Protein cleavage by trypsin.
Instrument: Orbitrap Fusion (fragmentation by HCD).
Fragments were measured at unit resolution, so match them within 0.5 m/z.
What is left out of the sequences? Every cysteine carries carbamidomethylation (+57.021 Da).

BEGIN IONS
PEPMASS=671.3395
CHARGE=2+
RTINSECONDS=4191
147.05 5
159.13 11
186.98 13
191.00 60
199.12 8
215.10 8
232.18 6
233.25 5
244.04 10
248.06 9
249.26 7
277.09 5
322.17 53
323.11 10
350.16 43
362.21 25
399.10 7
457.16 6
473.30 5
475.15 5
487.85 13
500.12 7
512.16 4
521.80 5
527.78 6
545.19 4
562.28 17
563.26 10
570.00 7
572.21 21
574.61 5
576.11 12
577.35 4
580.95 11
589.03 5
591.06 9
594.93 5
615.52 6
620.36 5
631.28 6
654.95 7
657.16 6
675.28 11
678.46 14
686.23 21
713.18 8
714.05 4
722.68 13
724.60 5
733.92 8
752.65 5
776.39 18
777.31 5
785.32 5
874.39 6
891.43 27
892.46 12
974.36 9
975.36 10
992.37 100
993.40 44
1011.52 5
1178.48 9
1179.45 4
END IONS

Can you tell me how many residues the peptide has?
Residues: 11.

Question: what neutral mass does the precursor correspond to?
1340.664 Da, the result of (m/z minus 1.00728) times 2.

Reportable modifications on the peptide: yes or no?
The answer is no.

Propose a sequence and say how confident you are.
YWTDTLSINTK
Match probability: 0.99

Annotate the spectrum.
y1: 147.05
y2: 248.06
y3: 362.21
y4: 475.15
y5: 562.28
y6: 675.28
y7: 776.39
y8: 891.43
y9: 992.37
b2: 350.16
y4-H2O: 457.16
y5-NH3: 545.19
y8-NH3: 874.39
y9-NH3: 975.36
y9-H2O 2+: 487.85
y10-H2O 2+: 580.95
a2: 322.17
y10 or b10-NH3: 1178.48
W immonium: 159.13
y7 13C: 777.31
y8 13C: 892.46
y9 13C: 993.40

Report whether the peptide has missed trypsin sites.
None were missed.

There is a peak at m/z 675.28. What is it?
Peak m/z 675.28 -> y6: the last 6 residues (LSINTK), charge 1+.

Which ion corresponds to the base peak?
m/z 992.37 is y9: the last 9 residues (TDTLSINTK), charge 1+.